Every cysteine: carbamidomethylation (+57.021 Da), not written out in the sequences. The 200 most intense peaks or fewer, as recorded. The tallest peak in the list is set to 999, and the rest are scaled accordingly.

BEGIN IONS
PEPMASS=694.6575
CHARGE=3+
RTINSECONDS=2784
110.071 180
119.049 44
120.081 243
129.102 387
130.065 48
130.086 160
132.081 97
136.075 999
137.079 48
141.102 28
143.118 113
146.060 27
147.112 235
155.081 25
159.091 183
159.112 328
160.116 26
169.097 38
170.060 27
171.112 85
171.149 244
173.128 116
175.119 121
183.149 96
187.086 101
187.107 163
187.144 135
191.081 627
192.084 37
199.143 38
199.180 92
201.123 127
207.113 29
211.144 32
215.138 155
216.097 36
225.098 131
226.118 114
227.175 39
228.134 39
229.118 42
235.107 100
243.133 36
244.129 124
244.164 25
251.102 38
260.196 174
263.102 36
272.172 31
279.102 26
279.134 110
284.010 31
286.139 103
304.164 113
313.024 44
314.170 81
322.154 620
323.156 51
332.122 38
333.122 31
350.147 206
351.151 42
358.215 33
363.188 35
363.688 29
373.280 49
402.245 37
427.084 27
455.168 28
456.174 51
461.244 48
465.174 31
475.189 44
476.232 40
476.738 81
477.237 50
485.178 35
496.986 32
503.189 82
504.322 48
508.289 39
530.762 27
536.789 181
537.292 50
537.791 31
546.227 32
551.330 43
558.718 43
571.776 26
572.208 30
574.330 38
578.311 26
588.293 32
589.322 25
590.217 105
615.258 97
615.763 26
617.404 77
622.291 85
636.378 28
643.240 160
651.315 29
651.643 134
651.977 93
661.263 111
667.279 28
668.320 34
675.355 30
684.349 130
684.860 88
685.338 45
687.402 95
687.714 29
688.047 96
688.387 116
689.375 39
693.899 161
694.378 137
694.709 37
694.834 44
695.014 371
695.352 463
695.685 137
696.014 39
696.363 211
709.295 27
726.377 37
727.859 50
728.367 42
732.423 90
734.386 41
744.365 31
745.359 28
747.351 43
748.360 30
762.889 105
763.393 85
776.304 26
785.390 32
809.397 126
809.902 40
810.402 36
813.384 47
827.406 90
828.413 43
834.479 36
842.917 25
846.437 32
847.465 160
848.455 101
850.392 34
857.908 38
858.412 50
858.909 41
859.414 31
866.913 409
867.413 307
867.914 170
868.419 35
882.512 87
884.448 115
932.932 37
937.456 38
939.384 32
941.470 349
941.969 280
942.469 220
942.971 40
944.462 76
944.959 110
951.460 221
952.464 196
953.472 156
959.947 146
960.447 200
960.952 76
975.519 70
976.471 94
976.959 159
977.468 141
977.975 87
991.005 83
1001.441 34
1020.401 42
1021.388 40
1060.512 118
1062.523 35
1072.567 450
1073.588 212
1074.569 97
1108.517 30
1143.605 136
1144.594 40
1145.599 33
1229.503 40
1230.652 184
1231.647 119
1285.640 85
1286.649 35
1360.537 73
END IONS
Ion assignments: y1 +K 147.11, y2 +I 260.20, y3 +L 373.28, y3^2+ 187.14, y4 +M 504.32, y5 +L 617.40, y6 +D 732.42, y7 +D 847.47, y8 +Q 975.52, y9 +P 1072.57, y9^2+ 536.79, y10 +A 1143.61, y11 +S 1230.65, y12^2+ +H 684.35, y13^2+ +S 727.86, y14^2+ +Y 809.40, y15^2+ +N(+0.98) 866.91, y16^2+ +W 959.95, b2 +YW 350.15, b3 +N(+0.98) 465.17, y1-18 129.10, y1-17 130.09, y12-18^2+ 675.36, y15-18^2+ 857.91, y15-17^2+ 858.41, a2 322.15, internal LML 358.22, internal PQDD 456.17, internal YSHS 475.19, internal N(+0.98)YSH 503.19, immonium H 110.07, immonium Y 136.08, immonium W 159.09, immonium Y M+1 137.08, a2 M+1 323.16, b2 M+1 351.15, y9^2+ M+1 537.29, y9^2+ M+2 537.79, y14^2+ M+1 809.90, y14^2+ M+2 810.40, y15-17^2+ M+1 858.91, y15-17^2+ M+2 859.41, y15^2+ M+1 867.41, y15^2+ M+2 867.91, y15^2+ M+3 868.42, y16^2+ M+1 960.45, y16^2+ M+2 960.95, y11 M+1 1231.65
Rank 1: YWN(+0.98)YSHSAPQDDLMLIK
Match confidence: confident
Formula: C95H136N22O29S
Calculated monoisotopic mass: 2080.9564 Da
Bonds covered: 16 of 16
Protein match: Probable inactive serine protease 37 (PRSS37, A4D1T9)
Residues: 88-104

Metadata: The origin of the sample is Homo sapiens. Protease used: trypsin. Fragmented using HCD.